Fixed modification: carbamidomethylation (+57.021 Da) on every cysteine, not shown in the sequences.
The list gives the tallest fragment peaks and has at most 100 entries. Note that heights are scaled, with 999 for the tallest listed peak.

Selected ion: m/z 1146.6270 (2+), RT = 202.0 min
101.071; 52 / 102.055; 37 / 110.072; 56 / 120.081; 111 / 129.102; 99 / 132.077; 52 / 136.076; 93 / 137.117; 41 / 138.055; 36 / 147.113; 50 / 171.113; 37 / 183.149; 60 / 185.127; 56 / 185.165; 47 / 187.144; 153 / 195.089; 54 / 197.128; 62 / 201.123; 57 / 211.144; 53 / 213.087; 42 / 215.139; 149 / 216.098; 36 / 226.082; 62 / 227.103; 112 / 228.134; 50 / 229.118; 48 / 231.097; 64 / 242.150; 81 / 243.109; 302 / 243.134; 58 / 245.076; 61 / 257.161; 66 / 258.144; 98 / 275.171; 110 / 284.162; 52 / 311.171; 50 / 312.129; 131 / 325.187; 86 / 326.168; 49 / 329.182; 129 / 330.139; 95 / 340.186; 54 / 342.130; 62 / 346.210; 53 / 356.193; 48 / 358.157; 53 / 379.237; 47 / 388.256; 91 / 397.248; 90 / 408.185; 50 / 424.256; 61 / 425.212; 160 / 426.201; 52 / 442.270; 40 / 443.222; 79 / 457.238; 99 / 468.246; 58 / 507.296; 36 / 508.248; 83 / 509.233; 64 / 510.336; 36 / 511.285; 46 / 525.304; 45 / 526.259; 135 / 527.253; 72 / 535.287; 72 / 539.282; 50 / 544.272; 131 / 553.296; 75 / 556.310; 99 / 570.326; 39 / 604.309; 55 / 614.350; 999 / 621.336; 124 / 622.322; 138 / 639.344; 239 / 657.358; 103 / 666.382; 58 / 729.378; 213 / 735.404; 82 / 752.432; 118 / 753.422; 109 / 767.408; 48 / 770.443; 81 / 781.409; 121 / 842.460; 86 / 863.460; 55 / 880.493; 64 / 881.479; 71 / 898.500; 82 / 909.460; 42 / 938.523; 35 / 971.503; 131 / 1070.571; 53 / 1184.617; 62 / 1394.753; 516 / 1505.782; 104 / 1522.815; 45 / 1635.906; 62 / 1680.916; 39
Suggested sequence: TINQSLLQPLNVEIDPEIQK, 0.99
Formula: C101H170N26O34
Calculated mass: 2291.2373 Da
Share of listed intensity explained: 68%
Organism: Homo sapiens
Residues the ladder does not order: T1-I2, P9-L10, P16-E17
Fragment ions: 101.071 Imm-Q | 102.055 Imm-E | 129.102 y1-H2O | 147.113 y1 | 183.149 int PL-CO | 187.144 a2 | 197.128 b2-H2O | 201.123 int SL | 211.144 int PL | 213.087 int DP | 215.139 b2 | 216.098 int QS | 227.103 int PE | 228.134 int IN | 229.118 int VE | 242.150 int LQ | 243.109 int NQ | 243.134 int EI | 257.161 y2-H2O | 258.144 y2-NH3 | 275.171 y2 | 311.171 b3-H2O | 312.129 int NQS-H2O | 325.187 int PLN | 329.182 b3 | 330.139 int NQS | 340.186 int PEI | 342.130 int DPE | 356.193 int INQ | 388.256 y3 | 424.256 int PLNV | 443.222 int INQS | 457.238 b4 | 468.246 int PEIQ | 526.259 b5-H2O | 544.272 b5 | 553.296 int PLNVE | 614.350 y5 | 639.344 b6-H2O | 657.358 b6 | 666.382 int PLNVEI | 729.378 y6 | 752.432 b7-H2O | 770.443 b7 | 842.460 y7 | 880.493 b8-H2O | 881.479 b8-NH3 | 898.500 b8 | 971.503 y8 | 1070.571 y9 | 1184.617 y10 | 1394.753 y12 | 1505.782 y13-NH3 | 1522.815 y13 | 1635.906 y14

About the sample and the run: organism=Homo sapiens. The experiment used HCD for fragmentation.